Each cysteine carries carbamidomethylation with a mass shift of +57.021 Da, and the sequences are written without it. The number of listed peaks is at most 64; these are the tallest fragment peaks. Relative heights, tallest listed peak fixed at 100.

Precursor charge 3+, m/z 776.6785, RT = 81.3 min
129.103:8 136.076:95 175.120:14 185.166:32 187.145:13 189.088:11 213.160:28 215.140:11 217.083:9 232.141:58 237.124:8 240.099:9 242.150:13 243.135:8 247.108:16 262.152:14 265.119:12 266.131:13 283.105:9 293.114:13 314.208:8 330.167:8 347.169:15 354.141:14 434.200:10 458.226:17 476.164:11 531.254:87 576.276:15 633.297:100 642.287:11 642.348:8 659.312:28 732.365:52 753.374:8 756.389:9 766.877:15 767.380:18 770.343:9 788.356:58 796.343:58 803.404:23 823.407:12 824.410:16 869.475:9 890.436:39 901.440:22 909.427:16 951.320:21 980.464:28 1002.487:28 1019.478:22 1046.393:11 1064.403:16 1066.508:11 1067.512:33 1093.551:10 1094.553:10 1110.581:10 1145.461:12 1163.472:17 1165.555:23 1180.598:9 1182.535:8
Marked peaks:
136.076 → imm Y
531.254 → y5
788.356 → y7
232.141 → y2
185.166 → LV-CO internal
659.312 → y6
1002.487 → y9
213.160 → LV internal
1165.555 → y10
901.440 → y8
951.320 → b10
1163.472 → b12
1064.403 → b11
247.108 → YT-H2O internal
347.169 → y3
175.120 → y1
187.145 → TI-CO internal
266.131 → y5²⁺
265.119 → YT internal
1145.461 → b12-H2O
642.287 → y6-NH3
215.140 → TI internal
476.164 → b5
1046.393 → b11-H2O
189.088 → b2
434.200 → y4
770.343 → y7-H2O
217.083 → TD internal
237.124 → YT-CO internal
243.135 → IE internal
Best hit: STDGDSGSEDLVYTIEQPSN[+0.9840]GR
Match confidence: almost certain, 99%
Modified residues: deamidation on N20
Chemical formula: C94H146N26O43
Calculated monoisotopic mass: 2327.0037 Da
Precursor error: +4.3 ppm
Explained intensity: 52%
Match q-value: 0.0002
From protein: Chondroitin sulfate proteoglycan 4 (CSPG4, Q6UVK1)
Taxon: Homo sapiens
Observed mass: 2327.014 Da
Order not shown by the fragments: S1-T2, D3-D5, S6-D10

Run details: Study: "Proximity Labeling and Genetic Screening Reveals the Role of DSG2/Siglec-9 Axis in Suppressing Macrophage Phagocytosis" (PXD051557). The biological material was derived from Homo sapiens. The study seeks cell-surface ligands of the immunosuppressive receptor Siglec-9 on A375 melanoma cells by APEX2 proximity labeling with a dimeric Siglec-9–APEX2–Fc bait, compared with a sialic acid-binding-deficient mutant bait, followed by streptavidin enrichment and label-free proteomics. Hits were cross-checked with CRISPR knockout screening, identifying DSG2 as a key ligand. Experimental condition: strain: A375 melanoma cell line; material: cells; extract: streptavidin enrichment of biotinylated proteins. Peptides were generated by digestion with trypsin. Acquisition details: instrument Q Exactive, fragmentation HCD.